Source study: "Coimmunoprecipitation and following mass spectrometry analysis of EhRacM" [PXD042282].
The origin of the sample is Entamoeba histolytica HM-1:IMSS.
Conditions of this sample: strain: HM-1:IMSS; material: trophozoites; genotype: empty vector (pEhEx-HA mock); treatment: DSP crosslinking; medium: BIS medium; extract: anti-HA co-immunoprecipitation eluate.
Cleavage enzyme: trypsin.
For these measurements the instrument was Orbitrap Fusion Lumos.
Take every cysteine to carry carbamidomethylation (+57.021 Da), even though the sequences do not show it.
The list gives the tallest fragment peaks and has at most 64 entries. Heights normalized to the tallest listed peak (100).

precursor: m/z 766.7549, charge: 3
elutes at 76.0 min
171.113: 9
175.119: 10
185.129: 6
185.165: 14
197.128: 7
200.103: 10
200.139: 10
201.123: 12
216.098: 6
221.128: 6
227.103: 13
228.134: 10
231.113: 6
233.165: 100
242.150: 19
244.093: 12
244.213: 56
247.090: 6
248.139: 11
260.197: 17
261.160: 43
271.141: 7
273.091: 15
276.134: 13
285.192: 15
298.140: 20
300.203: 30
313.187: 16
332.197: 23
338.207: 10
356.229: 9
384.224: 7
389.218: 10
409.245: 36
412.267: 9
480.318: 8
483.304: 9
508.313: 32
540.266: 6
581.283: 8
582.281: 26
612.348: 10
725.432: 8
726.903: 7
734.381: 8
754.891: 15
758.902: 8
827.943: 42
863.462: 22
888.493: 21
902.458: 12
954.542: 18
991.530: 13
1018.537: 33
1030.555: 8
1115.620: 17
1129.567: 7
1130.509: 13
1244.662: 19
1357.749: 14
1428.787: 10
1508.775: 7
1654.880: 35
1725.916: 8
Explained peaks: 412.267 [y3] | 483.304 [y4] | 612.348 [y5] | 725.432 [y6] | 888.493 [y7] | 1115.620 [y9] | 1244.662 [y10] | 1357.749 [y11] | 1428.787 [y12] | 1654.880 [y14] | 827.943 [y14++] | 1725.916 [y15] | 863.462 [y15++] | 261.160 [b2] | 332.197 [b3] | 233.165 [a2] | 200.103 [internal AAG] | 242.150 [internal AGI] | 298.140 [internal APE] | 313.187 [internal IAAG] | 540.266 [internal PEALE]
Peptide: FIAAGIAPEALENIYIEAHKK
Est. probability: 99%
Calculated monoisotopic mass: 2297.2420 Da
Precursor mass error: +0.4 ppm
Taxon: Entamoeba histolytica